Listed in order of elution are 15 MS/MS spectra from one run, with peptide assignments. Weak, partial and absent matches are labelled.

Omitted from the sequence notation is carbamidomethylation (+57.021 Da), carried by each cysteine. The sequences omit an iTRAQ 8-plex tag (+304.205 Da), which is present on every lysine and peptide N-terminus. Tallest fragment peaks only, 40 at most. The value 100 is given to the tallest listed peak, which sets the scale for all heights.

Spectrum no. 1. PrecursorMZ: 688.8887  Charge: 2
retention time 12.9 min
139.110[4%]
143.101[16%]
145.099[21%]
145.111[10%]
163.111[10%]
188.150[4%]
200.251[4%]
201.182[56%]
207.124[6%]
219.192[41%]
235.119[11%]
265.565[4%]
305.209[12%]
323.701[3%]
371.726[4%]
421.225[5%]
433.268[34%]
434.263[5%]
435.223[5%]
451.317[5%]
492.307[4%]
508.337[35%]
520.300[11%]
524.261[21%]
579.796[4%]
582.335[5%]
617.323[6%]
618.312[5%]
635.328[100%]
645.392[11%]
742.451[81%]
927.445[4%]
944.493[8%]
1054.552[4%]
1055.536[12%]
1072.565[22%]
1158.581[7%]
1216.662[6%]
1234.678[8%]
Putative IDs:
1. QSDPHGK, 0.95
Calculated mass: 1375.7669 Da; Residues the ladder does not order: none
Fragment matches:
139.110[4%] none
143.101[16%] none
145.099[21%] none
145.111[10%] none
163.111[10%] none
188.150[4%] none
200.251[4%] none
201.182[56%] none
207.124[6%] int(PH-CO)
219.192[41%] none
235.119[11%] int(PH)
265.565[4%] none
305.209[12%] cleaved tag
323.701[3%] none
371.726[4%] y4²⁺
421.225[5%] none
433.268[34%] b1
434.263[5%] none
435.223[5%] b5²⁺
451.317[5%] y1
492.307[4%] a2
508.337[35%] y2
520.300[11%] b2
524.261[21%] none
579.796[4%] none
582.335[5%] none
617.323[6%] b3-H2O
618.312[5%] none
635.328[100%] b3
645.392[11%] y3
742.451[81%] y4
927.445[4%] none
944.493[8%] y6
1054.552[4%] none
1055.536[12%] none
1072.565[22%] none
1158.581[7%] none
1216.662[6%] none
1234.678[8%] none

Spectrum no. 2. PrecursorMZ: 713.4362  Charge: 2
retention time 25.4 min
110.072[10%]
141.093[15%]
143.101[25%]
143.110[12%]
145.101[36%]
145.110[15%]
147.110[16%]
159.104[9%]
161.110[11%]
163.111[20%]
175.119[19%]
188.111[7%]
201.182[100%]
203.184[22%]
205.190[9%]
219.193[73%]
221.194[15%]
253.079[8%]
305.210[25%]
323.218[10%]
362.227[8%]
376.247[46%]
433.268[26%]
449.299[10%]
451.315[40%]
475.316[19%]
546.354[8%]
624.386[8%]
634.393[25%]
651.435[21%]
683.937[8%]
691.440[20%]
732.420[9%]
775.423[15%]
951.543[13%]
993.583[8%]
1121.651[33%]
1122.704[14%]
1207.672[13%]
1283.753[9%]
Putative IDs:
1. QLADATAK, 0.90
Calculated mass: 1424.8449 Da; Residues the ladder does not order: A3-D4, A5-A7
Fragment matches:
110.072[10%] none
141.093[15%] none
143.101[25%] none
143.110[12%] none
145.101[36%] none
145.110[15%] none
147.110[16%] none
159.104[9%] none
161.110[11%] none
163.111[20%] none
175.119[19%] none
188.111[7%] none
201.182[100%] none
203.184[22%] none
205.190[9%] none
219.193[73%] none
221.194[15%] none
253.079[8%] none
305.210[25%] cleaved tag
323.218[10%] none
362.227[8%] none
376.247[46%] none
433.268[26%] b1
449.299[10%] none
451.315[40%] y1
475.316[19%] none
546.354[8%] b2
624.386[8%] none
634.393[25%] none
651.435[21%] none
683.937[8%] none
691.440[20%] none
732.420[9%] b4
775.423[15%] none
951.543[13%] none
993.583[8%] y7
1121.651[33%] none
1122.704[14%] none
1207.672[13%] none
1283.753[9%] none

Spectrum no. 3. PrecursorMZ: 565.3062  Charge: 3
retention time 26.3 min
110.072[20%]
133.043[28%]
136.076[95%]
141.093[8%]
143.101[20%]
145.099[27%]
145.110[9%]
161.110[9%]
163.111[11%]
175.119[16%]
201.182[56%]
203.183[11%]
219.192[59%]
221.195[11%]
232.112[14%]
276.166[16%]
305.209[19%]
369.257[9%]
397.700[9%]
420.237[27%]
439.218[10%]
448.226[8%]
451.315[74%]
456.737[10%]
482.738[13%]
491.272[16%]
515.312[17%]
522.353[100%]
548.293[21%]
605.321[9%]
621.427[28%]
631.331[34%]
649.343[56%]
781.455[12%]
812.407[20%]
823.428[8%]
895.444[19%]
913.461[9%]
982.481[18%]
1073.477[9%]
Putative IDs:
1. DAGTYTCVAK, 0.99
Calculated mass: 1692.8966 Da; Residues the ladder does not order: none
Fragment matches:
110.072[20%] none
133.043[28%] imm(C(cam))
136.076[95%] imm(Y)
141.093[8%] none
143.101[20%] none
145.099[27%] none
145.110[9%] none
161.110[9%] none
163.111[11%] none
175.119[16%] none
201.182[56%] none
203.183[11%] none
219.192[59%] none
221.195[11%] none
232.112[14%] none
276.166[16%] none
305.209[19%] cleaved tag
369.257[9%] none
397.700[9%] none
420.237[27%] b1
439.218[10%] none
448.226[8%] none
451.315[74%] y1
456.737[10%] none
482.738[13%] none
491.272[16%] b2
515.312[17%] none
522.353[100%] y2
548.293[21%] b3
605.321[9%] none
621.427[28%] y3
631.331[34%] b4-H2O
649.343[56%] b4
781.455[12%] y4
812.407[20%] b5
823.428[8%] none
895.444[19%] b6-H2O
913.461[9%] b6
982.481[18%] none
1073.477[9%] b7

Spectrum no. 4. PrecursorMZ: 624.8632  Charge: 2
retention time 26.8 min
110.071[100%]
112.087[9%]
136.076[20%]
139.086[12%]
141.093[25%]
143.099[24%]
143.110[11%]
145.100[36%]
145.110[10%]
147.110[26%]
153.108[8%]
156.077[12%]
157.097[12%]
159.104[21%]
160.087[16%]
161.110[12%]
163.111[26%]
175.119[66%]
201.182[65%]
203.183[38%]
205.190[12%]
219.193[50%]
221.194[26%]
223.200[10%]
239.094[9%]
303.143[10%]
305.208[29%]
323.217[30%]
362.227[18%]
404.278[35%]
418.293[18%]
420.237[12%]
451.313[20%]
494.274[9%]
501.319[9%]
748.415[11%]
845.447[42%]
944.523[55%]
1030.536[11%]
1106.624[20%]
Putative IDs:
1. VGASEIVNR, 0.90
Calculated mass: 1247.7141 Da; Residues the ladder does not order: G2-E5, I6-N8
Fragment matches:
110.071[100%] none
112.087[9%] imm(R-NH3)
136.076[20%] none
139.086[12%] none
141.093[25%] none
143.099[24%] none
143.110[11%] none
145.100[36%] none
145.110[10%] none
147.110[26%] none
153.108[8%] none
156.077[12%] none
157.097[12%] none
159.104[21%] none
160.087[16%] none
161.110[12%] none
163.111[26%] none
175.119[66%] y1
201.182[65%] none
203.183[38%] none
205.190[12%] none
219.193[50%] none
221.194[26%] none
223.200[10%] none
239.094[9%] none
303.143[10%] none
305.208[29%] none
323.217[30%] none
362.227[18%] none
404.278[35%] b1
418.293[18%] none
420.237[12%] none
451.313[20%] none
494.274[9%] none
501.319[9%] y4
748.415[11%] b5
845.447[42%] y8
944.523[55%] none
1030.536[11%] none
1106.624[20%] none

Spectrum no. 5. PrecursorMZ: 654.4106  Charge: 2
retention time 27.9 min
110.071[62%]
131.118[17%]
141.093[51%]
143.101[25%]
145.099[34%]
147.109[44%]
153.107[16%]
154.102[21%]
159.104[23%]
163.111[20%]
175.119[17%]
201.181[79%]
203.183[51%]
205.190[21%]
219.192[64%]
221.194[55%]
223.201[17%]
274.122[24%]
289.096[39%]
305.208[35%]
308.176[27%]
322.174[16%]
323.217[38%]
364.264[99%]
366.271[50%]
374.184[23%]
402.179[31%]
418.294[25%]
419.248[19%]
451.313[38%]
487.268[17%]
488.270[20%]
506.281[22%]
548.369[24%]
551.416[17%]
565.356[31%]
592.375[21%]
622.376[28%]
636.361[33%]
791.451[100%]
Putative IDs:
1. LVDGAPK, 0.90
Calculated mass: 1306.8070 Da; Residues the ladder does not order: D3-A5
Fragment matches:
110.071[62%] none
131.118[17%] none
141.093[51%] none
143.101[25%] none
145.099[34%] none
147.109[44%] none
153.107[16%] none
154.102[21%] none
159.104[23%] none
163.111[20%] none
175.119[17%] none
201.181[79%] none
203.183[51%] none
205.190[21%] none
219.192[64%] none
221.194[55%] none
223.201[17%] none
274.122[24%] none
289.096[39%] none
305.208[35%] none
308.176[27%] none
322.174[16%] none
323.217[38%] none
364.264[99%] none
366.271[50%] none
374.184[23%] none
402.179[31%] none
418.294[25%] b1
419.248[19%] none
451.313[38%] y1
487.268[17%] none
488.270[20%] none
506.281[22%] none
548.369[24%] y2
551.416[17%] none
565.356[31%] none
592.375[21%] none
622.376[28%] none
636.361[33%] none
791.451[100%] y5

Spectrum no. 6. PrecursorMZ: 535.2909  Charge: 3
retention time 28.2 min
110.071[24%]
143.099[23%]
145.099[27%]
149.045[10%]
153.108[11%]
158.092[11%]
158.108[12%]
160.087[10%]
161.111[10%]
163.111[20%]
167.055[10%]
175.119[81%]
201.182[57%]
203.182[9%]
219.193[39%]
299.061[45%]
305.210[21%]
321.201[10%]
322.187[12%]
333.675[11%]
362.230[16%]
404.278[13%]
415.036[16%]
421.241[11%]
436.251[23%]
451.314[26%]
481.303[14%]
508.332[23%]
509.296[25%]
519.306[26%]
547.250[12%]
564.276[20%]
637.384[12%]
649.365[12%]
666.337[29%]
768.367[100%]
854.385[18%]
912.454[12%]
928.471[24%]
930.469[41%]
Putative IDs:
1. VDM(+15.99)PGFEGK, 0.99
Calculated mass: 1602.8537 Da; Residues the ladder does not order: G5-F6
Fragment matches:
110.071[24%] none
143.099[23%] none
145.099[27%] none
149.045[10%] none
153.108[11%] none
158.092[11%] none
158.108[12%] none
160.087[10%] none
161.111[10%] none
163.111[20%] none
167.055[10%] none
175.119[81%] none
201.182[57%] none
203.182[9%] none
219.193[39%] none
299.061[45%] none
305.210[21%] cleaved tag
321.201[10%] none
322.187[12%] none
333.675[11%] none
362.230[16%] none
404.278[13%] b1
415.036[16%] none
421.241[11%] y5²⁺
436.251[23%] none
451.314[26%] y1
481.303[14%] none
508.332[23%] y2
509.296[25%] none
519.306[26%] b2
547.250[12%] none
564.276[20%] none
637.384[12%] y3
649.365[12%] none
666.337[29%] b3
768.367[100%] none
854.385[18%] none
912.454[12%] none
928.471[24%] none
930.469[41%] none

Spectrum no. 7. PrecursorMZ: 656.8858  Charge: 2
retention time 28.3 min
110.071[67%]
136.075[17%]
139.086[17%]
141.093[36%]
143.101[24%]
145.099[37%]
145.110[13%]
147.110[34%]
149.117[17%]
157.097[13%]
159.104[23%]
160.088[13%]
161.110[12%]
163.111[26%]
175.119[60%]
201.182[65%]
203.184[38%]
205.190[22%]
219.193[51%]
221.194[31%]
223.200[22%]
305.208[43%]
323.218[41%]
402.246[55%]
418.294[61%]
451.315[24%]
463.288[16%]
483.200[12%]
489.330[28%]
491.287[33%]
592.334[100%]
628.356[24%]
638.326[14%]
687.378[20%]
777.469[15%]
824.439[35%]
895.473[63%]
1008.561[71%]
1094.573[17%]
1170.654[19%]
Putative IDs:
1. LAHAVDQVR, 0.99
Calculated mass: 1311.7566 Da; Residues the ladder does not order: A4-D6, Q7-V8
Fragment matches:
110.071[67%] imm(H)
136.075[17%] none
139.086[17%] none
141.093[36%] none
143.101[24%] none
145.099[37%] none
145.110[13%] none
147.110[34%] none
149.117[17%] none
157.097[13%] none
159.104[23%] none
160.088[13%] none
161.110[12%] none
163.111[26%] none
175.119[60%] y1
201.182[65%] none
203.184[38%] none
205.190[22%] none
219.193[51%] none
221.194[31%] none
223.200[22%] none
305.208[43%] none
323.218[41%] none
402.246[55%] y3
418.294[61%] b1
451.315[24%] none
463.288[16%] none
483.200[12%] none
489.330[28%] b2
491.287[33%] none
592.334[100%] none
628.356[24%] none
638.326[14%] none
687.378[20%] y6
777.469[15%] none
824.439[35%] y7
895.473[63%] y8
1008.561[71%] none
1094.573[17%] none
1170.654[19%] none

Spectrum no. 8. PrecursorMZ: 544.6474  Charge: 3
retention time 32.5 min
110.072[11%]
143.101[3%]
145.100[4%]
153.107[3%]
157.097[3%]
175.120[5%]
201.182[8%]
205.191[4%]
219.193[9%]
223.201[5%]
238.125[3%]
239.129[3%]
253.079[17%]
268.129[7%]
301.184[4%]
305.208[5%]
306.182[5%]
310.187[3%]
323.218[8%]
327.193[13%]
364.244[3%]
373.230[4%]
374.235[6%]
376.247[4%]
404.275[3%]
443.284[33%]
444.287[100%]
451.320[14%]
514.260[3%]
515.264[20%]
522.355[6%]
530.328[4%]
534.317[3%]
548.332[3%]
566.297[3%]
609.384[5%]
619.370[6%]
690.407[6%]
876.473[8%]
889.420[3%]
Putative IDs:
1. AATAAADFSAK, 0.99
Calculated mass: 1630.9140 Da; Residues the ladder does not order: A2-T3, A6-D7
Fragment matches:
110.072[11%] none
143.101[3%] none
145.100[4%] none
153.107[3%] none
157.097[3%] none
175.120[5%] none
201.182[8%] none
205.191[4%] none
219.193[9%] none
223.201[5%] none
238.125[3%] none
239.129[3%] none
253.079[17%] none
268.129[7%] none
301.184[4%] none
305.208[5%] none
306.182[5%] none
310.187[3%] none
323.218[8%] none
327.193[13%] none
364.244[3%] none
373.230[4%] none
374.235[6%] none
376.247[4%] b1
404.275[3%] none
443.284[33%] none
444.287[100%] none
451.320[14%] y1
514.260[3%] none
515.264[20%] none
522.355[6%] y2
530.328[4%] b3-H2O
534.317[3%] none
548.332[3%] b3
566.297[3%] none
609.384[5%] y3
619.370[6%] b4
690.407[6%] b5
876.473[8%] b7
889.420[3%] none

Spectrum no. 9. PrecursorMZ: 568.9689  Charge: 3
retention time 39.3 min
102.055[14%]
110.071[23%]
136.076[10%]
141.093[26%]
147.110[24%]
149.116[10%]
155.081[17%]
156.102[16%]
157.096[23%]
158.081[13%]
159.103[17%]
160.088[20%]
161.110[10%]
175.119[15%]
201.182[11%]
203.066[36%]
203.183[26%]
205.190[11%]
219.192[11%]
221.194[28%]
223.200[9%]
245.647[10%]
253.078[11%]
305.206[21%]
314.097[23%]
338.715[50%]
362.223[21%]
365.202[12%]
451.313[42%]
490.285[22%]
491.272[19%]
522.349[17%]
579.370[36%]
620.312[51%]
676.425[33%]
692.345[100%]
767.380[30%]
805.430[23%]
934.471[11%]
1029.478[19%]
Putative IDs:
1. GEEFFDPGAK, 0.99
Calculated mass: 1703.8980 Da; Residues the ladder does not order: G1-E2, F5-D6
Fragment matches:
102.055[14%] imm(E)
110.071[23%] none
136.076[10%] none
141.093[26%] none
147.110[24%] none
149.116[10%] none
155.081[17%] none
156.102[16%] none
157.096[23%] none
158.081[13%] none
159.103[17%] none
160.088[20%] none
161.110[10%] none
175.119[15%] none
201.182[11%] none
203.066[36%] none
203.183[26%] none
205.190[11%] none
219.192[11%] none
221.194[28%] none
223.200[9%] none
245.647[10%] none
253.078[11%] none
305.206[21%] none
314.097[23%] none
338.715[50%] y4²⁺
362.223[21%] none
365.202[12%] none
451.313[42%] y1
490.285[22%] none
491.272[19%] b2
522.349[17%] y2
579.370[36%] y3
620.312[51%] b3
676.425[33%] y4
692.345[100%] none
767.380[30%] b4
805.430[23%] none
934.471[11%] none
1029.478[19%] b6

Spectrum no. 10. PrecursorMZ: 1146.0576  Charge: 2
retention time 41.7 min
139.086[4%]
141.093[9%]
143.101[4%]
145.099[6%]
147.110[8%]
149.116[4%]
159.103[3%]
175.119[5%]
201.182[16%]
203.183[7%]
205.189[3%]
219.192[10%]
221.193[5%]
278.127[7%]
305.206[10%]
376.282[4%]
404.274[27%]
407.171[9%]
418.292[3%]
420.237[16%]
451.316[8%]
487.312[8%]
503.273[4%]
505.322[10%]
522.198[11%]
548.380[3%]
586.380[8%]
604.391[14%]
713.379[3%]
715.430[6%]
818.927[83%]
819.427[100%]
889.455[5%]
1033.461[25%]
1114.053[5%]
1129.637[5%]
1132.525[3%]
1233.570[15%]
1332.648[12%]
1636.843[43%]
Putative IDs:
1. DMLTGDEM(+15.99)FTDTYK, 0.35
2. DM(+15.99)LTGDEMFTDTYK, 0.20
Fragment matches, assuming the first:
139.086[4%] none
141.093[9%] none
143.101[4%] none
145.099[6%] none
147.110[8%] none
149.116[4%] none
159.103[3%] none
175.119[5%] none
201.182[16%] none
203.183[7%] none
205.189[3%] none
219.192[10%] none
221.193[5%] none
278.127[7%] none
305.206[10%] none
376.282[4%] none
404.274[27%] none
407.171[9%] none
418.292[3%] none
420.237[16%] b1
451.316[8%] y1
487.312[8%] none
503.273[4%] none
505.322[10%] none
522.198[11%] none
548.380[3%] none
586.380[8%] none
604.391[14%] none
713.379[3%] none
715.430[6%] y3
818.927[83%] none
819.427[100%] none
889.455[5%] none
1033.461[25%] none
1114.053[5%] p-CH4SO²⁺
1129.637[5%] none
1132.525[3%] none
1233.570[15%] none
1332.648[12%] none
1636.843[43%] none

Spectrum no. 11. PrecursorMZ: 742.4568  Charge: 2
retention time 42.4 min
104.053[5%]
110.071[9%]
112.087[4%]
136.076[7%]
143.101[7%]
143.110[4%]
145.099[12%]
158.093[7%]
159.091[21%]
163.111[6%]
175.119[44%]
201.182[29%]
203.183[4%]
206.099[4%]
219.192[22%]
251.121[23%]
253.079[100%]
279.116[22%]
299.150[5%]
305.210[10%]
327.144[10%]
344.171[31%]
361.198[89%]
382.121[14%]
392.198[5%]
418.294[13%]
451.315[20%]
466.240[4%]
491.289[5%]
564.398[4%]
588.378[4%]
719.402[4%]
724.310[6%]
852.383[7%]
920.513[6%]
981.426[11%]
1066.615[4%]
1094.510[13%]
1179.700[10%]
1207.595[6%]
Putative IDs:
1. LTSWQIK, 0.85
Calculated mass: 1482.9020 Da; Residues the ladder does not order: T2-Q5
Fragment matches:
104.053[5%] none
110.071[9%] none
112.087[4%] none
136.076[7%] none
143.101[7%] none
143.110[4%] none
145.099[12%] none
158.093[7%] none
159.091[21%] imm(W)
163.111[6%] none
175.119[44%] none
201.182[29%] none
203.183[4%] none
206.099[4%] none
219.192[22%] none
251.121[23%] none
253.079[100%] none
279.116[22%] none
299.150[5%] none
305.210[10%] cleaved tag
327.144[10%] none
344.171[31%] none
361.198[89%] none
382.121[14%] none
392.198[5%] none
418.294[13%] b1
451.315[20%] y1
466.240[4%] none
491.289[5%] none
564.398[4%] y2
588.378[4%] none
719.402[4%] none
724.310[6%] none
852.383[7%] none
920.513[6%] b5
981.426[11%] none
1066.615[4%] y6
1094.510[13%] none
1179.700[10%] none
1207.595[6%] none

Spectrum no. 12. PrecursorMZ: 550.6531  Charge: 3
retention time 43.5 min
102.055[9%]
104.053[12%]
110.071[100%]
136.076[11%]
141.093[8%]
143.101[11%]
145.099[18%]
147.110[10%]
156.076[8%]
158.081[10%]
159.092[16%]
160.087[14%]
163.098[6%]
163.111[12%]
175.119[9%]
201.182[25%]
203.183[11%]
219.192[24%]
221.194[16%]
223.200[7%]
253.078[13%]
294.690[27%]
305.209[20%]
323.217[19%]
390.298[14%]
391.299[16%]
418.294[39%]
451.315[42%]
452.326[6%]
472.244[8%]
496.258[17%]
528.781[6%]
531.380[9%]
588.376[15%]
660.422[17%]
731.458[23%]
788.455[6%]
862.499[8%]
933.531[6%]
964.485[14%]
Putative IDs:
1. ILEAMAEHK, 0.99
Calculated mass: 1648.9432 Da; Residues the ladder does not order: none
Fragment matches:
102.055[9%] imm(E)
104.053[12%] imm(M)
110.071[100%] imm(H)
136.076[11%] none
141.093[8%] none
143.101[11%] none
145.099[18%] none
147.110[10%] none
156.076[8%] none
158.081[10%] none
159.092[16%] none
160.087[14%] none
163.098[6%] none
163.111[12%] none
175.119[9%] none
201.182[25%] none
203.183[11%] none
219.192[24%] none
221.194[16%] none
223.200[7%] none
253.078[13%] none
294.690[27%] y2²⁺
305.209[20%] cleaved tag
323.217[19%] none
390.298[14%] a1
391.299[16%] none
418.294[39%] b1
451.315[42%] y1
452.326[6%] none
472.244[8%] none
496.258[17%] none
528.781[6%] none
531.380[9%] b2
588.376[15%] y2
660.422[17%] b3
731.458[23%] b4
788.455[6%] y4
862.499[8%] b5
933.531[6%] b6
964.485[14%] none

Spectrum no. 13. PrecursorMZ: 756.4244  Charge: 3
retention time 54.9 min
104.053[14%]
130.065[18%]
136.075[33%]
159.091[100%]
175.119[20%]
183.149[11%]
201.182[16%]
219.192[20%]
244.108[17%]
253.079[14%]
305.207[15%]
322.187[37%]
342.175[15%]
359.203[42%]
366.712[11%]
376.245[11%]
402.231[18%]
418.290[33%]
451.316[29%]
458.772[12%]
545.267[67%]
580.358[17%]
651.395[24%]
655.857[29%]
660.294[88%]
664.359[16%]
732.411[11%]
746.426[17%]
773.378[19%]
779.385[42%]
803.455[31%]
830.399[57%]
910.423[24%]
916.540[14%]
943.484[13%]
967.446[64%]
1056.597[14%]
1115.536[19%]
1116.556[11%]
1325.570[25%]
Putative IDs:
1. AVQEALASLSNEVAEK, 0.90
Calculated mass: 2266.2630 Da; Residues the ladder does not order: V2-E4, A7-V13
Fragment matches:
104.053[14%] none
130.065[18%] none
136.075[33%] none
159.091[100%] none
175.119[20%] none
183.149[11%] none
201.182[16%] none
219.192[20%] none
244.108[17%] none
253.079[14%] none
305.207[15%] none
322.187[37%] none
342.175[15%] none
359.203[42%] none
366.712[11%] none
376.245[11%] b1
402.231[18%] none
418.290[33%] none
451.316[29%] y1
458.772[12%] none
545.267[67%] none
580.358[17%] y2
651.395[24%] y3
655.857[29%] none
660.294[88%] none
664.359[16%] none
732.411[11%] b4
746.426[17%] none
773.378[19%] none
779.385[42%] none
803.455[31%] b5
830.399[57%] none
910.423[24%] none
916.540[14%] b6
943.484[13%] none
967.446[64%] none
1056.597[14%] b8-H2O
1115.536[19%] none
1116.556[11%] none
1325.570[25%] none

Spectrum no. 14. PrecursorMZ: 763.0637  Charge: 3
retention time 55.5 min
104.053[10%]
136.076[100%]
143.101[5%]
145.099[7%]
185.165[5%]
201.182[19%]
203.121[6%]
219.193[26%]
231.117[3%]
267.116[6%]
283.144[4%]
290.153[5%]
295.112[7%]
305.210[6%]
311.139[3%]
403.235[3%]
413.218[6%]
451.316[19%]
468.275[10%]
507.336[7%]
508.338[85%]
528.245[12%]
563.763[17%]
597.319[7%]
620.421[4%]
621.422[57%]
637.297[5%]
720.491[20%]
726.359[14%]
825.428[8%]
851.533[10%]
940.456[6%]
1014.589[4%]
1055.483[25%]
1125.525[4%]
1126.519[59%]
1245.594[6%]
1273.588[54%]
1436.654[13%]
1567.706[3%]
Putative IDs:
1. YEEVDDAFYMVIGK, 0.99
Calculated mass: 2286.1703 Da; Residues the ladder does not order: none
Fragment matches:
104.053[10%] imm(M)
136.076[100%] imm(Y)
143.101[5%] none
145.099[7%] none
185.165[5%] none
201.182[19%] none
203.121[6%] int(MV-CO)
219.193[26%] none
231.117[3%] int(MV)
267.116[6%] int(YM-CO)
283.144[4%] int(FY-CO)
290.153[5%] none
295.112[7%] int(YM)
305.210[6%] cleaved tag
311.139[3%] int(FY)
403.235[3%] none
413.218[6%] none
451.316[19%] y1
468.275[10%] b1
507.336[7%] none
508.338[85%] y2
528.245[12%] none
563.763[17%] none
597.319[7%] b2
620.421[4%] none
621.422[57%] y3
637.297[5%] none
720.491[20%] y4
726.359[14%] b3
825.428[8%] b4
851.533[10%] y5
940.456[6%] b5
1014.589[4%] y6
1055.483[25%] b6
1125.525[4%] none
1126.519[59%] b7
1245.594[6%] a8
1273.588[54%] b8
1436.654[13%] b9
1567.706[3%] b10

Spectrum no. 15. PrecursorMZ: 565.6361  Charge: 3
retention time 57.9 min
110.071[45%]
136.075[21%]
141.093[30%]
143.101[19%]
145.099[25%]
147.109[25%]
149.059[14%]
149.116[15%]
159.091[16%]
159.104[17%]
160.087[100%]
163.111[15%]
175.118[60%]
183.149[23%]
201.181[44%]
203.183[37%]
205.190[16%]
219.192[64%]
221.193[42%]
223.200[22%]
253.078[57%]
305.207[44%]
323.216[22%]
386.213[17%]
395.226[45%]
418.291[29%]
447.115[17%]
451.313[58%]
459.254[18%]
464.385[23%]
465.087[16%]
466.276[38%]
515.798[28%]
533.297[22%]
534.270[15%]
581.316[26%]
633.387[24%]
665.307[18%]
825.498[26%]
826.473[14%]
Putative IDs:
1. RVNDQLMMVER, 0.99
Calculated mass: 1693.8910 Da; Residues the ladder does not order: R1-D4, M8-E10
Fragment matches:
110.071[45%] none
136.075[21%] none
141.093[30%] none
143.101[19%] none
145.099[25%] none
147.109[25%] none
149.059[14%] none
149.116[15%] none
159.091[16%] none
159.104[17%] none
160.087[100%] none
163.111[15%] none
175.118[60%] y1
183.149[23%] none
201.181[44%] none
203.183[37%] none
205.190[16%] none
219.192[64%] none
221.193[42%] none
223.200[22%] none
253.078[57%] none
305.207[44%] none
323.216[22%] none
386.213[17%] none
395.226[45%] b4²⁺
418.291[29%] none
447.115[17%] none
451.313[58%] none
459.254[18%] b5²⁺
464.385[23%] none
465.087[16%] none
466.276[38%] none
515.798[28%] b6²⁺
533.297[22%] none
534.270[15%] y4
581.316[26%] b7²⁺
633.387[24%] none
665.307[18%] y5
825.498[26%] none
826.473[14%] none

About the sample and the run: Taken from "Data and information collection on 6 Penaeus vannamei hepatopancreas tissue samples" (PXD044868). This sample is of Penaeus vannamei origin. Recorded for this sample: material: hepatopancreas; treatment: white spot syndrome virus infection; time: 12 h post infection. Protease for the digest: trypsin. Acquisition was done on Q Exactive HF.